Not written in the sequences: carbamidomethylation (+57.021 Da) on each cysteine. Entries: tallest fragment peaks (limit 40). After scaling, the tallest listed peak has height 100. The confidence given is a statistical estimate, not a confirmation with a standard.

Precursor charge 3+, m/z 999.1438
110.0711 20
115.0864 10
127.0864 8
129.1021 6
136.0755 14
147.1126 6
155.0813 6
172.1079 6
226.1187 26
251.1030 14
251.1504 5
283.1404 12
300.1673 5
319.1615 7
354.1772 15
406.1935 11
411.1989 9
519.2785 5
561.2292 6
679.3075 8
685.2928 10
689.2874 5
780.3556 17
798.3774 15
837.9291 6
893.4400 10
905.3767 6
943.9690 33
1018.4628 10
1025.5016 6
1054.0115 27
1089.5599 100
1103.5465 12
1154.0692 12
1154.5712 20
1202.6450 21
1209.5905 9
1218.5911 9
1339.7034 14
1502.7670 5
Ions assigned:
m/z 147.1126: y_1
m/z 319.1615: y_3
m/z 406.1935: y_4
m/z 519.2785: y_5
m/z 679.3075: y_6
m/z 780.3556: y_7
m/z 893.4400: y_8
m/z 1089.5599: y_10
m/z 1202.6450: y_11
m/z 1339.7034: y_12
m/z 1502.7670: y_13
m/z 837.9291: y_15++
m/z 943.9690: y_17++
m/z 1025.5016: y_18++
m/z 1054.0115: y_19++
m/z 1103.5465: y_20++
m/z 1154.0692: y_21++
m/z 561.2292: b_5
m/z 689.2874: b_6
m/z 129.1021: y_1-H2O
m/z 1209.5905: y_22-NH3++
m/z 251.1030: a_2
m/z 127.0864: GP-CO internal
m/z 155.0813: GP internal
m/z 226.1187: PQ internal
m/z 251.1504: HL internal
m/z 283.1404: GPQ internal
m/z 354.1772: PQQ internal
m/z 411.1989: GPQQ internal
m/z 685.2928: PDTAYH internal
m/z 110.0711: imm H
m/z 136.0755: imm Y
m/z 1154.5712: y_21++ iso1
Suggested sequence: DYGPQQTVGYPDTAYHLPVITCLSGDK
Confidence: 0.99
PTMs: only the fixed ones
Elemental formula: C133H199N33O44S
Error: +0.9 ppm
Explained intensity: 89%
Cleavages seen: 18 of 26

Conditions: For digestion, trypsin was used. Fragment spectra were generated by HCD and measured on Orbitrap Exploris 480.